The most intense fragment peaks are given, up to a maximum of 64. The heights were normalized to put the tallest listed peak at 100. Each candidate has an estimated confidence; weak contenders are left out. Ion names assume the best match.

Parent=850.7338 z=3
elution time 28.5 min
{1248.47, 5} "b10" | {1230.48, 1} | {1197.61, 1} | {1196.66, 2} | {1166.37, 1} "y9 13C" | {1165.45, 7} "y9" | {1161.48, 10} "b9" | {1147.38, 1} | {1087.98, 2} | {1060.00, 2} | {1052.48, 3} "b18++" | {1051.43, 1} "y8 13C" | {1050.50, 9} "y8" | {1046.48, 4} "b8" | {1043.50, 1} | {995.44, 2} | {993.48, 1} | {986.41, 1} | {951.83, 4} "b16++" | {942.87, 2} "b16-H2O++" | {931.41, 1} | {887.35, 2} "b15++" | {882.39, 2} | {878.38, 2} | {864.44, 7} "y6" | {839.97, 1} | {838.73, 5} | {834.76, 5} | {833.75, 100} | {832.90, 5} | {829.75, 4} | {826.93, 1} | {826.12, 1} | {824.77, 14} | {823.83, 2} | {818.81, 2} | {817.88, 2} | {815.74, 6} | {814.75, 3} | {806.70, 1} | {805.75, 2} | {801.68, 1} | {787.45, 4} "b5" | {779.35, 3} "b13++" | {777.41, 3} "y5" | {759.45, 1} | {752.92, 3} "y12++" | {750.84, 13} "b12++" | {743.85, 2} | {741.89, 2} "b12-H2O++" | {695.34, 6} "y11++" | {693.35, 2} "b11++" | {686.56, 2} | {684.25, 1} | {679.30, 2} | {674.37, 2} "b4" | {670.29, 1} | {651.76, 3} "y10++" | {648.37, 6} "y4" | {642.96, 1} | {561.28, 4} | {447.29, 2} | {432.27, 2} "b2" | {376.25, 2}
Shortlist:
#1 [+229.1629]-SDELLGSDDSHDGESESNAK[+229.1629] | 99%
Elemental formula: C97[13C]8H166N26[15N]2O45 | Calculated monoisotopic mass: 2549.1771 Da | Matched intensity: 35% | Cleavages seen: 13 of 19 | From protein: Breast cancer type 1 susceptibility protein (BRCA1, P38398) | Position in protein: 389-408 | Precursor neutral mass: 2549.180 Da | Residues whose order the peaks leave open: S1-D2, E3-L4, G6-D8, S17-N18, A19-K20

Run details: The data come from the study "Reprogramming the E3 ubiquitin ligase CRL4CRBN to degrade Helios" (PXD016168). Origin (species): Homo sapiens. Conditions of this sample: run type: fraction series; strain: Jurkat; material: cells; health: T-cell acute lymphoblastic leukemia cell line; time: 4 hours; tmt channels: vehicle (DMSO) x3, ALV1 1 µM, ALV2 1 µM; fraction: 1. Digestion of the proteins employed trypsin. Fragment spectra were generated by CID and measured on Orbitrap Fusion Lumos. Low-resolution MS/MS; allow 0.5 m/z on fragment masses.